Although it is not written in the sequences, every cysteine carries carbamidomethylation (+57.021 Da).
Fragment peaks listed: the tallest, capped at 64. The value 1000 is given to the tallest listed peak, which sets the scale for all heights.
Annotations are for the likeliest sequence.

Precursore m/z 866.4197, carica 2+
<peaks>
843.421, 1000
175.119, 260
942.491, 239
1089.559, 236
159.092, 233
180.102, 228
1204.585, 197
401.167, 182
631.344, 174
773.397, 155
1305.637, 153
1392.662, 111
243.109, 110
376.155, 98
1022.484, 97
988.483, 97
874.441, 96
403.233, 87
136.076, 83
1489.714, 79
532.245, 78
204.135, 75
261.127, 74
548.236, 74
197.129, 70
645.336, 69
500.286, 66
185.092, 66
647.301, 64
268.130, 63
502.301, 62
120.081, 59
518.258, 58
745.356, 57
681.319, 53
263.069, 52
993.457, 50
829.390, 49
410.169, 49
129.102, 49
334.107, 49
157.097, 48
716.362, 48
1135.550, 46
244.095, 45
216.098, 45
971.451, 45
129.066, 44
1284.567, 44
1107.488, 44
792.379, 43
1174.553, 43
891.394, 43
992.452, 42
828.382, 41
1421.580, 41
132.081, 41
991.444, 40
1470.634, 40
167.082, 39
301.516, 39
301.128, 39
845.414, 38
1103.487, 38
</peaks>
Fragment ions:
ion	m/z
y1 +R	175.119
y4 +IVD	502.301
y5 +E	631.344
y7 +PD	843.421
y8 +V	942.491
y9 +F	1089.559
y10 +D	1204.585
y11 +T	1305.637
y12 +S	1392.662
y13 +P	1489.714
y13++	745.356
b2 +AG	129.066
b3 +N	243.109
b5-NH3	410.169
internal PS-CO	157.097
internal PS-H2O	167.082
internal PS	185.092
internal VP	197.129
internal PSTD	401.167
internal PSTDF	548.236
internal PSTDFV	647.301
imm. F	120.081
Potential peptides:
* AGNPSTDFVPDEIVDR | 90%
Precursor mass error: +7.9 ppm
Explained intensity: 55%
Bonds covered: 11 of 15
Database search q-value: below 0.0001
From protein: TIGR03842 family LLM class F420-dependent oxidoreductase (OGH68_30790, A0ABY6IHN0)
Position in protein: 267-282
Neutral mass: 1730.825 Da

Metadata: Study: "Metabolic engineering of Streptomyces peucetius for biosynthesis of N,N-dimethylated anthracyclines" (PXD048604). Species of origin: Streptomyces peucetius subsp. caesius. The proteins underwent trypsin digestion. Fragment spectra were generated by HCD and measured on Q Exactive HF.